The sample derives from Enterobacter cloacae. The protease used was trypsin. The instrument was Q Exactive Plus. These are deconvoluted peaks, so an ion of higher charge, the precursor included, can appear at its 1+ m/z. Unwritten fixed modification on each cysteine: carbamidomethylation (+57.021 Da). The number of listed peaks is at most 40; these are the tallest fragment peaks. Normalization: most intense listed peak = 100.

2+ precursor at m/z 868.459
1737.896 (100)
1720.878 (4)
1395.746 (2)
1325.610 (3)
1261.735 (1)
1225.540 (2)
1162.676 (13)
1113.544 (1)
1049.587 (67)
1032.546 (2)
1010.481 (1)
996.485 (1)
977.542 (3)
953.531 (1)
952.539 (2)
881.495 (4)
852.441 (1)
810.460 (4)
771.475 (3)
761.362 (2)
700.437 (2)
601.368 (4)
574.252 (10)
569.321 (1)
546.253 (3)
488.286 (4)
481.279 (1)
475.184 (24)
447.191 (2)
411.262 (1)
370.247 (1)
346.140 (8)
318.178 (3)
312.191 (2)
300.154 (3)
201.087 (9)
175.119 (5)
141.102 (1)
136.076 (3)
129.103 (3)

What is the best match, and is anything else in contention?
  (pyro)-QYAEVLPAAGAIHSAVR, 99%

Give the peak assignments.
136.076 imm Y, 175.119 y1, 201.087 internal AE, 300.154 internal AEV, 346.140 b3, 447.191 a4, 475.184 b4, 481.279 internal PAAGAI, 569.321 y5, 574.252 b5, 810.460 y8, 881.495 y9, 952.539 y10, 1049.587 y11, 1162.676 y12, 1261.735 y13

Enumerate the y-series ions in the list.
y1, y5, y8, y9, y10, y11, y12 and y13.

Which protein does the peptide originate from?
Cys-tRNA(Pro)/cys-tRNA(Cys) deacylase (TUM16652_22450, A0ABD0BWA9), residues 117 to 133 (not unique: other genes encoding it, 7).

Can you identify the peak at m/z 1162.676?
The peak at m/z 1162.676 belongs to y12, i.e. the last 12 residues (LPAAGAIHSAVR), charge 1+.